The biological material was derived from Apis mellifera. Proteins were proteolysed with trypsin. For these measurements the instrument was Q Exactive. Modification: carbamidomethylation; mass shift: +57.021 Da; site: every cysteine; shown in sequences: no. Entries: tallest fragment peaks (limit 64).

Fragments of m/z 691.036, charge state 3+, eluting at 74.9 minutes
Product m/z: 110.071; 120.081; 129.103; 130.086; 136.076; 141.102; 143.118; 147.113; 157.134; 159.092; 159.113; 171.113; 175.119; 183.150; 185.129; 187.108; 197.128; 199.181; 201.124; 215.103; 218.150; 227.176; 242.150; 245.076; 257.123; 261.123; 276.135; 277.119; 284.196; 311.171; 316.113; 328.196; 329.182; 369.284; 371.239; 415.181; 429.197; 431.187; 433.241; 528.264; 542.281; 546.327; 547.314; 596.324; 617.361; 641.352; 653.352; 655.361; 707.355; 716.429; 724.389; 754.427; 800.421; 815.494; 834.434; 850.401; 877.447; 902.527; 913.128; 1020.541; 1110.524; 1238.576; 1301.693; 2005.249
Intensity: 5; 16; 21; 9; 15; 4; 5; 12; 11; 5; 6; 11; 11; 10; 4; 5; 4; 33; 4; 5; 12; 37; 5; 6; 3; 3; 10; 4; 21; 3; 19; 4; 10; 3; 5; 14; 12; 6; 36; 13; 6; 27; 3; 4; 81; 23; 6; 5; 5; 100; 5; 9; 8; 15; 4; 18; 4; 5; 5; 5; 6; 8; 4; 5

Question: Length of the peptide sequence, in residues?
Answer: 20 residues.

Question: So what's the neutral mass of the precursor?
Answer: A neutral mass of 2070.086 Da follows from (m/z − 1.00728) × 3.

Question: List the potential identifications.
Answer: LLVDEAIADDNSVVALSQAK (high)

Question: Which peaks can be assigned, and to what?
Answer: 147.113 is y1 +K; 218.150 is y2 +A; 433.241 is y4 +SQ; 546.327 is y5 +L; 617.361 is y6 +A; 716.429 is y7 +V; 815.494 is y8 +V; 902.527 is y9 +S; 227.176 is b2 +LL; 641.352 is b6; 754.427 is b7 +I; 129.103 is y1-H2O; 130.086 is y1-NH3; 201.124 is y2-NH3; 328.196 is y3-H2O; 329.182 is y3-NH3; 707.355 is y14-NH3^2; 1238.576 is b12-H2O; 199.181 is a2; 143.118 is int. VA-CO; 157.134 is int. AI-CO; 159.113 is int. SV-CO; 171.113 is int. VA; 185.129 is int. AI; 187.108 is int. SV; 215.103 is int. VD; 245.076 is int. DE; 284.196 is int. VAL; 316.113 is int. DEA; 415.181 is int. VDEA; 429.197 is int. DEAI